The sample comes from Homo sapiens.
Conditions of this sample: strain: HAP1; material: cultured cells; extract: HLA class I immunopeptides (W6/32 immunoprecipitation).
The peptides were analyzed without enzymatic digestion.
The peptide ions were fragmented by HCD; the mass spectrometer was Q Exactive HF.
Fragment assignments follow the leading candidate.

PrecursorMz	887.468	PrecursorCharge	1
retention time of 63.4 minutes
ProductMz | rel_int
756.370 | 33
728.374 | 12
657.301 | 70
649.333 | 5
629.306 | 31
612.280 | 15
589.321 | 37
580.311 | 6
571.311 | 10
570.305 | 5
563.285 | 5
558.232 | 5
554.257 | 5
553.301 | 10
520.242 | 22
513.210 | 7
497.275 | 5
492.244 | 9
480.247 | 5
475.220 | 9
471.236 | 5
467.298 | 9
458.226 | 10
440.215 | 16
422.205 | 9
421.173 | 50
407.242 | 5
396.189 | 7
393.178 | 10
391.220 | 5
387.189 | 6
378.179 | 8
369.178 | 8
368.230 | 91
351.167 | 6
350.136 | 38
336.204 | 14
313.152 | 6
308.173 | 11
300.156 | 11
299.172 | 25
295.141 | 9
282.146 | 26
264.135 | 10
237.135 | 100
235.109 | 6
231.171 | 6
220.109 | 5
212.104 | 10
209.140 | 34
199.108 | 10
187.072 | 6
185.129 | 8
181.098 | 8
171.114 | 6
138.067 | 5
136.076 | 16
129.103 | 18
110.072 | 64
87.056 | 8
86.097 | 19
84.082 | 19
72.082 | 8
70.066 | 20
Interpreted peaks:
237.135 int(VH)
368.230 y3+
657.301 b6+
110.072 H immonium
421.173 b4+
350.136 b3+
209.140 int(VH-CO)
756.370 b7+
629.306 a6+
520.242 b5+
86.097 L/I immonium
136.076 Y immonium
336.204 int(VHV)
728.374 a7+
308.173 int(AVH)
393.178 a4+
467.298 y4+
492.244 a5+
72.082 V immonium
231.171 y2+
171.114 int(AV)
235.109 int(YA)
187.072 b2+
407.242 int(AVHV)
471.236 int(YAVH)
Putative peptide: GEYAVHVL - 0.60; else GEYAVHVI - 0.40
The sequence fits with Ile and with Leu.